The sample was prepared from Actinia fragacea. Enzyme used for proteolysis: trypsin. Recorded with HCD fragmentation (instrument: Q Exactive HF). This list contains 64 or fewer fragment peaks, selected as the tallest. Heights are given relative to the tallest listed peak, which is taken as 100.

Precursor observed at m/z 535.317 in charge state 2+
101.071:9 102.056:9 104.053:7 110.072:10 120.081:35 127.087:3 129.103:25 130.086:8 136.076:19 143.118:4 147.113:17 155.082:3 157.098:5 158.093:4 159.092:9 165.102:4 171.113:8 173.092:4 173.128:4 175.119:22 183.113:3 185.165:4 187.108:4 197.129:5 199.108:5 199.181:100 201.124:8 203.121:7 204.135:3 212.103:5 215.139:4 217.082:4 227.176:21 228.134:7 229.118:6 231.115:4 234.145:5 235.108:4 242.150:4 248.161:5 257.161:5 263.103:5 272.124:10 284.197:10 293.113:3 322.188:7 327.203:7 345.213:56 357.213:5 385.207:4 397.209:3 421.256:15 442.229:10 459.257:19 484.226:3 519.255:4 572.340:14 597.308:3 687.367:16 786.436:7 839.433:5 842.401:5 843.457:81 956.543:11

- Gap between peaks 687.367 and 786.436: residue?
  The gap equals 99.069 and corresponds to valine (V), which has a residue mass of 99.068.

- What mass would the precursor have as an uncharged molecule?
  In daltons, 1068.619, from (m/z − 1.00728) × 2.

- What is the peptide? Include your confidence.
  1. IIGVDINPTK | near certain, 99%

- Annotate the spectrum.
  147.113 [y1 +K]; 248.161 [y2 +T]; 345.213 [y3 +P]; 459.257 [y4 +N]; 572.340 [y5 +I]; 687.367 [y6 +D]; 786.436 [y7 +V]; 843.457 [y8 +G]; 956.543 [y9 +I]; 227.176 [b2 +II]; 284.197 [b3 +G]; 129.103 [y1-H2O]; 130.086 [y1-NH3]; 327.203 [y3-H2O]; 442.229 [y4-NH3]; 385.207 [y7-NH3++]; 199.181 [a2]; 143.118 [internal IG-CO]; 157.098 [internal GV]; 171.113 [internal IG]; 199.108 [internal PT]; 201.124 [internal DI-CO]; 212.103 [internal NP]; 228.134 [internal IN]; 229.118 [internal DI]; 272.124 [internal GVD]

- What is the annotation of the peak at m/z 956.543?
  The ion y9 accounts for m/z 956.543: the last 9 residues (IGVDINPTK), charge 1+.